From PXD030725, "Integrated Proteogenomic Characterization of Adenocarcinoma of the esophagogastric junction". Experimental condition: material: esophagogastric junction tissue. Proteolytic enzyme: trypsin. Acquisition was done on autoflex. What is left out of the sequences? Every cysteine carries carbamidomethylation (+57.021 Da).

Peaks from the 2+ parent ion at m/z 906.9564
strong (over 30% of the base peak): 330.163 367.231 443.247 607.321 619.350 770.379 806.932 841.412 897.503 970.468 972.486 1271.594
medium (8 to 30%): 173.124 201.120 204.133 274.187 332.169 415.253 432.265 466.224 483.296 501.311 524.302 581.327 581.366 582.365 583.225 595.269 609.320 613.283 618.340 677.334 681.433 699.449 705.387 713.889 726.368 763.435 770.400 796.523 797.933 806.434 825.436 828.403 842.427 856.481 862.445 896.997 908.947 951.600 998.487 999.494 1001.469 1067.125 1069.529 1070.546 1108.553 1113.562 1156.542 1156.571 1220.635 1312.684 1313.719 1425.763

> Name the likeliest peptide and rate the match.
TVEIVDSVEAYATM(ox)LR
Confidence: 0.99
Competing matches: nothing close

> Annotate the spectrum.
- y5, 607.321
- y6, 770.379
- y7, 841.412
- y8, 970.468
- y9, 1069.529
- y10, 1156.571
- y11, 1271.594
- b2, 201.120
- b3, 330.163
- b4, 443.247
- b9, 972.486
- y12-NH3++, 677.334
- b5-H2O, 524.302
- b7-H2O, 726.368
- b8-H2O, 825.436
- a2, 173.124
- a4, 415.253

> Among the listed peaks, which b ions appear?
b2, b3, b4 and b9.